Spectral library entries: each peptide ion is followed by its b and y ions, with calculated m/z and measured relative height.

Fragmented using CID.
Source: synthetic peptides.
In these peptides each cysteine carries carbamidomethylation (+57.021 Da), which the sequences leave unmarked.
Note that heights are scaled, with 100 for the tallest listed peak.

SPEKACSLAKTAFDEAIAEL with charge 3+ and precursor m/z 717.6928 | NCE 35
257.137 1 b5(2+)
261.145 3 y2
314.135 2 b3
332.182 5 y3
337.152 1 b6(2+)
437.210 1 b8(2+)
442.230 1 b4
445.266 2 y4
513.267 1 b5
516.303 2 y5
536.776 1 b10(2+)
587.300 4 b11(2+)
604.314 5 y11(2+)
622.819 7 b12(2+)
645.345 5 y6
696.353 16 b13(2+)
696.374 16 y13(2+)
753.867 4 b14(2+)
760.329 3 b7
760.372 3 y7
818.388 12 b15(2+)
819.906 4 y15(2+)
853.906 41 b16(2+)
873.413 3 b8
907.441 3 y8
910.448 100 b17(2+)
919.472 2 y17(2+)
944.451 4 b9
945.967 74 b18(2+)
978.478 1 y9
1010.488 60 b19(2+)
1032.520 1 y19(2+)
1072.546 1 b10
1079.526 1 y10
1173.593 1 b11
1207.620 1 y11
1244.630 1 b12
1278.658 1 y12
1478.774 1 y14
1506.726 1 b14
1837.936 1 y17

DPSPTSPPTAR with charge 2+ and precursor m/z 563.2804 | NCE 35
175.119 1 y1
213.087 10 b2
246.156 1 y2
271.158 7 y5(2+)
300.119 34 b3
314.674 1 y6(2+)
347.204 2 y3
365.198 3 y7(2+)
397.172 2 b4
413.725 73 y8(2+)
444.257 6 y4
457.241 57 y9(2+)
498.219 6 b5
505.767 7 y10(2+)
541.309 76 y5
585.251 15 b6
628.341 29 y6
682.304 1 b7
729.389 16 y7
779.357 1 b8
826.442 100 y8
880.405 1 b9
913.474 14 y9
951.442 1 b10
1010.527 1 y10

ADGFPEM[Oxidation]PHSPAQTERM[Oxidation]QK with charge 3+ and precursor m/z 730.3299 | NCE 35
244.093 7 b3
275.171 1 y2
289.658 5 y4(2+)
354.179 1 y5(2+)
391.161 13 b4
404.703 2 y6(2+)
422.207 1 y3
468.732 1 y7(2+)
488.214 3 b5
504.251 2 y8(2+)
543.221 3 b10(2+)
552.777 3 y9(2+)
591.748 3 b11(2+)
596.293 10 y10(2+)
617.257 6 b6
627.266 5 b12(2+)
664.822 6 y11(2+)
691.296 6 b13(2+)
707.350 10 y5
713.349 100 y12(2+)
741.820 1 b14(2+)
764.292 5 b7
786.867 19 y13(2+)
806.341 3 b15(2+)
808.398 4 y6
861.345 1 b8
936.457 3 y7
957.909 1 b17(2+)
973.448 7 y16(2+)
998.404 2 b9
1001.959 7 y17(2+)
1007.494 2 y8
1059.473 2 y18(2+)
1085.436 2 b10
1104.547 1 y9
1182.488 1 b11
1191.579 1 y10
1425.690 1 y12
1611.674 1 b15

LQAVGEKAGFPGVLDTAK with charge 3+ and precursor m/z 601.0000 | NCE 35
218.150 1 y2
242.150 11 b2
274.158 1 y5(2+)
313.187 7 b3
319.198 1 y3
352.203 1 y7(2+)
399.229 1 b8(2+)
400.729 29 y8(2+)
412.255 4 b4
434.225 1 y4
469.277 1 b5
474.263 1 y9(2+)
501.274 2 b10(2+)
502.774 1 y10(2+)
538.293 1 y11(2+)
547.309 3 y5
549.801 1 b11(2+)
578.311 1 b12(2+)
602.340 1 y12(2+)
627.846 1 b13(2+)
646.377 1 y6
666.862 2 y13(2+)
684.388 1 b14(2+)
695.372 24 y14(2+)
703.398 4 y7
726.414 1 b7
741.901 1 b15(2+)
744.906 23 y15(2+)
780.425 100 y16(2+)
792.425 1 b16(2+)
797.452 1 b8
800.451 11 y8
827.944 1 b17(2+)
844.454 2 y17(2+)
854.473 1 b9
947.520 1 y9
1001.541 8 b10
1004.541 1 y10
1075.578 1 y11
1098.594 1 b11
1155.616 1 b12
1203.673 1 y12

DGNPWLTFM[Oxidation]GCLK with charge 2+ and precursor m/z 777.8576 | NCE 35
260.197 1 y2
287.099 1 b3
384.151 1 b4
386.180 1 y6(2+)
420.228 2 y3
436.704 1 y7(2+)
477.249 10 y4
493.246 1 y8(2+)
570.231 4 b5
586.286 1 y9(2+)
624.284 8 y5
634.812 100 y10(2+)
683.315 19 b6
691.833 7 y11(2+)
720.344 2 y12(2+)
771.353 9 y6
784.362 1 b7
872.400 50 y7
931.431 3 b8
985.485 21 y8
1078.466 5 b9
1135.488 1 b10
1171.564 4 y9
1268.617 12 y10
1295.518 1 b11
1382.660 1 y11
1408.602 3 b12

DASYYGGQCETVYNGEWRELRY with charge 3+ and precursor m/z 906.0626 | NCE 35
274.103 1 b3
290.658 1 y4(2+)
338.182 1 y2
437.167 2 b4
451.266 1 y3
461.748 2 y6(2+)
526.270 1 y7(2+)
554.780 4 y8(2+)
580.309 1 y4
600.230 5 b5
657.251 2 b6
693.333 9 y10(2+)
714.273 1 b7
736.410 1 y5
793.392 7 y12(2+)
842.332 10 b8
857.913 2 y13(2+)
922.489 1 y6
937.928 11 y14(2+)
1001.957 1 y15(2+)
1002.362 7 b9
1030.468 20 y16(2+)
1051.532 3 y7
1058.979 100 y17(2+)
1068.939 1 b18(2+)
1108.553 3 y8
1131.405 3 b10
1133.461 1 b19(2+)
1140.511 73 y18(2+)
1190.003 1 b20(2+)
1222.042 16 y19(2+)
1222.596 16 y9
1232.452 1 b11
1265.558 9 y20(2+)
1268.053 2 b21(2+)
1331.521 1 b12
1385.660 1 y10
1484.728 1 y11
1494.584 1 b13
1585.776 1 y12
1608.627 1 b14
1794.691 1 b16